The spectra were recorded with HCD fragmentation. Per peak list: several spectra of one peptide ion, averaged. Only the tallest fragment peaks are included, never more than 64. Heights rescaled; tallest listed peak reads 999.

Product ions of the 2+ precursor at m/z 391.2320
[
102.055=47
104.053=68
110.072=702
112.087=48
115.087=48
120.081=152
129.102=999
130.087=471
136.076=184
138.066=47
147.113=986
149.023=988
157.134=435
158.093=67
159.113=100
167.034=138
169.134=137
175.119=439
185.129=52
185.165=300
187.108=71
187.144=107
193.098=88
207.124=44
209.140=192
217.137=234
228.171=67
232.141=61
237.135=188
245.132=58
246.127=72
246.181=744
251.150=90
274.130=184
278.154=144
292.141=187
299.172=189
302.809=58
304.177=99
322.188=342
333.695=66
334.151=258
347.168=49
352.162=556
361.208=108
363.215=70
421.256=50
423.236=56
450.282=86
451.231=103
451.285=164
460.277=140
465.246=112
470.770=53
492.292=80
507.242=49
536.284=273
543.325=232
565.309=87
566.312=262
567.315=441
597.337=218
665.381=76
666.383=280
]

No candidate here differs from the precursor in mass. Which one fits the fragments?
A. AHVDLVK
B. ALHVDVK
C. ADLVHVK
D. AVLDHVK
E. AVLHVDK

The answer is B, ALHVDVK. The matched b and y ions number 3 for A, 10 for B, 3 for C, 3 for D and 3 for E.

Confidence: very strong
Assignments: 110.072 [imm. H] | 129.102 [y1-H2O] | 130.087 [y1-NH3] | 147.113 [y1] | 157.134 [a2] | 185.129 [b2] | 228.171 [y2-H2O] | 246.181 [y2] | 299.172 [y5(2+)] | 304.177 [b3-H2O] | 322.188 [b3] | 352.162 [int HVD] | 361.208 [y3] | 421.256 [b4] | 451.231 [int HVDV] | 460.277 [y4] | 465.246 [int LHVD] | 536.284 [b5] | 597.337 [y5]